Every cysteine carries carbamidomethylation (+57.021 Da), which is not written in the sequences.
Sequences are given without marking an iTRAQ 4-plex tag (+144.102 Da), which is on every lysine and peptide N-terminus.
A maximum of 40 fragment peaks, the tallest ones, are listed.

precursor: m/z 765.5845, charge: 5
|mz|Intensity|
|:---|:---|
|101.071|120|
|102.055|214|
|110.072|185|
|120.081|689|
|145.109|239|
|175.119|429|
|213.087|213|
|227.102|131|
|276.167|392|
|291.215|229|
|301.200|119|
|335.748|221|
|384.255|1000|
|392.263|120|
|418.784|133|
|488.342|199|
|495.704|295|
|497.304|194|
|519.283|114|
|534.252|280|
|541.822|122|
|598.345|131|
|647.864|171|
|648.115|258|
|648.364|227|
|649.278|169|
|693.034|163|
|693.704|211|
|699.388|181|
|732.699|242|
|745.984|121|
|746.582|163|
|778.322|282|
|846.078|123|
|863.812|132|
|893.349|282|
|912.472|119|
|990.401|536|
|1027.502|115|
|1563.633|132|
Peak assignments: [(175.119, "y1+ +R"), (276.167, "y2+ +T"), (534.252, "y4+ +EE"), (649.278, "y5+ +D"), (778.322, "y6+ +E"), (893.349, "y7+ +D"), (990.401, "y8+ +P"), (495.704, "y8++"), (1563.633, "y13+"), (488.342, "b2+ +AK"), (384.255, "b5-H3PO4++"), (497.304, "b7-H3PO4++"), (745.984, "prec-H3PO4^5"), (213.087, "internal PD"), (227.102, "internal PE"), (101.071, "imm(Q)"), (102.055, "imm(E)"), (120.081, "imm(F)"), (145.109, "tag ion")]
Call: AKPLS[+79.9663]PEAQPKEEAKPEAEFPDEDEETR
Conf.: strong
PTMs: phosphorylation on S5; Elemental formula: C152[13C]12H260N39[15N]4O59P; Calculated mass: 3822.8688 Da; Precursor error: +4.5 ppm; Backbone bonds with an ion: 9 of 27; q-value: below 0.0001; Protein's organism: Mus musculus; Observed mass: 3822.886 Da

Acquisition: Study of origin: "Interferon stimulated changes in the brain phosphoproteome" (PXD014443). The sample analysed here came from Mus musculus. Sample conditions: material: primary astrocytes; extract: singly phosphorylated peptides; fraction: 2. Enzymatic digestion was performed using trypsin. The spectra were recorded on Q Exactive.